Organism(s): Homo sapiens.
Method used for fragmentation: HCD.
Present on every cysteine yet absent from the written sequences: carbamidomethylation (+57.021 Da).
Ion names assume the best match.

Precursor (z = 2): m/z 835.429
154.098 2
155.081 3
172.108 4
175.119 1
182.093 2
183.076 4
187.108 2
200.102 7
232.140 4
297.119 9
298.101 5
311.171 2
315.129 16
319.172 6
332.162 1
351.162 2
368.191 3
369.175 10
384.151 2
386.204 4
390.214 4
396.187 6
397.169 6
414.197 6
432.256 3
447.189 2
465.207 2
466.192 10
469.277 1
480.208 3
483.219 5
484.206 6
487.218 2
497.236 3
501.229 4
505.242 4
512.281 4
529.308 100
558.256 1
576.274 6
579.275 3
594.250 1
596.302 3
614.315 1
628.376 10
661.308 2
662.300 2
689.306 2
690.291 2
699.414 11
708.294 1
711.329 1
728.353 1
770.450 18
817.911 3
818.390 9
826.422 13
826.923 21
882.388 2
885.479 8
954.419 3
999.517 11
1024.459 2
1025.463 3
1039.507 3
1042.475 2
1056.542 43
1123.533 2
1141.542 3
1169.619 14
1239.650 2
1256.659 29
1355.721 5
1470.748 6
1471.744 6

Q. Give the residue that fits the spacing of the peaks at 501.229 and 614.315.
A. Spacing 113.086 -> leucine or isoleucine (L/I), residue mass 113.084.

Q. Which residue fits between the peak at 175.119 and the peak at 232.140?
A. Delta = 57.021; match: glycine (G) (residue mass 57.021).

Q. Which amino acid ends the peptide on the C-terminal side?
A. Arginine [R].

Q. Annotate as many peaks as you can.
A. 175.12 y1, 232.14 y2, 319.17 y3, 432.26 y4, 529.31 y5, 628.38 y6, 699.41 y7, 770.45 y8, 885.48 y9, 999.52 y10, 1056.54 y11, 1169.62 y12, 1256.66 y13, 1355.72 y14, 1470.75 y15, 200.10 b2, 315.13 b3, 414.20 b4, 501.23 b5, 614.32 b6, 1042.48 b11, 1141.54 b12, 512.28 y5-NH3, 1039.51 y11-NH3, 182.09 b2-H2O, 183.08 b2-NH3, 297.12 b3-H2O, 298.10 b3-NH3, 396.19 b4-H2O, 397.17 b4-NH3, 483.22 b5-H2O, 484.21 b5-NH3, 596.30 b6-H2O, 882.39 b9-H2O, 954.42 b10-NH3, 1024.46 b11-H2O, 1123.53 b12-H2O, 172.11 a2, 386.20 a4, 826.42 precursor-H2O 2+, 187.11 internal VS, 826.92 precursor-H2O 2+ M+1, 1471.74 y15 M+1

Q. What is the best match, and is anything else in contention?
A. QADVSLGNDAAVPLSGR (99%)

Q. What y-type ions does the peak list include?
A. y1, y2, y3, y4, y5, y6, y7, y8, y9, y10, y11, y12, y13, y14 and y15.